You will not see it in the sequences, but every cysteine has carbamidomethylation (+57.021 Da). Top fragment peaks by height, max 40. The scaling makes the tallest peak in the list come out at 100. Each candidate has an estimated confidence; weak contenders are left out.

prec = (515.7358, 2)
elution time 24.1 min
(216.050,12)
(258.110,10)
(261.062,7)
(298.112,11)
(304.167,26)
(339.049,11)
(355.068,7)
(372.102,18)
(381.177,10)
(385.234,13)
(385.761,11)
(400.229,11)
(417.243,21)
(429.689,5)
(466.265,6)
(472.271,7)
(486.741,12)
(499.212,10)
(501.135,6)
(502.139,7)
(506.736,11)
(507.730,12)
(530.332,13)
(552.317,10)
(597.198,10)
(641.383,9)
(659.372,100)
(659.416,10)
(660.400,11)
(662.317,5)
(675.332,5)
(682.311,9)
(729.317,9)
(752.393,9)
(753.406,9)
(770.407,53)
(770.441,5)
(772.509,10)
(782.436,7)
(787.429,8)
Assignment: Y[Phospho]QELLER
Reliability: 99%
Could also be: none close
Mods: phosphorylation on Y1; Molecular formula: C42H68N11O17P; Mass error: +3.7 ppm; Bonds covered: 5 of 6; Species: Homo sapiens; Order not fixed by the main ion series: E6-R7
Ion assignments: internal-QE 258.110; y(2) 304.167; b(2)-NH3 355.068; b(2) 372.102; y(3) 417.243; b(3) 501.135; precursor-H2O^2+ 506.736; y(4) 530.332; b(4)-NH3 597.198; y(5) 659.372; y(6)-NH3 770.407; y(6) 787.429

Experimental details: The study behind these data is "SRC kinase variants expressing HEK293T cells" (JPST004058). The sample was sourced from Homo sapiens. enzyme=trypsin.